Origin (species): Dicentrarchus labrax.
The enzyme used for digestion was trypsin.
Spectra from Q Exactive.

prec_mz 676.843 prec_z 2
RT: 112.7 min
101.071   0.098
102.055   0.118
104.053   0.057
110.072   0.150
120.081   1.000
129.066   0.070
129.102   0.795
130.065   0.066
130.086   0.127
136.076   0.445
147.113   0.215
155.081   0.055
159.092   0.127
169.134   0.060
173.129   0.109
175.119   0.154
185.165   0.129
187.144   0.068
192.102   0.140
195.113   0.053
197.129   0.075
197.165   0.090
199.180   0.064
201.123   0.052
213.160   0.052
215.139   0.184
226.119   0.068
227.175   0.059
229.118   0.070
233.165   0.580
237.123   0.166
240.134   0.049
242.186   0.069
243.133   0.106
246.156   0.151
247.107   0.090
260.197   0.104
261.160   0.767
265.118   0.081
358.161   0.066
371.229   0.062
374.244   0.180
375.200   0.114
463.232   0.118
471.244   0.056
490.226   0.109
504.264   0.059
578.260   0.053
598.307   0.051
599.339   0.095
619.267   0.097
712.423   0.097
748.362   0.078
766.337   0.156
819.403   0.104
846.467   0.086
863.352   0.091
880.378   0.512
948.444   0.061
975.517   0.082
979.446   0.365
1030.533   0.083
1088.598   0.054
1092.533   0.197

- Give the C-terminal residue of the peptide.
  R, arginine.

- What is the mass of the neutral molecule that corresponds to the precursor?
  (m/z − 1.00728) × 2 = 1351.671 Da.

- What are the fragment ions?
  * 102.06 = Imm-E
* 120.08 = Imm-F
* 175.12 = y1
* 185.17 = internal LV-CO
* 199.18 = internal LL-CO
* 213.16 = internal LV
* 227.18 = internal LL
* 233.17 = a2
* 246.16 = y2
* 261.16 = b2
* 374.24 = b3
* 375.20 = y3
* 490.23 = y4
* 619.27 = y5
* 766.34 = y6
* 863.35 = y7-NH3
* 880.38 = y7
* 979.45 = y8
* 1092.53 = y9

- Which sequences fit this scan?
  FLLVNFEDEAR - 0.99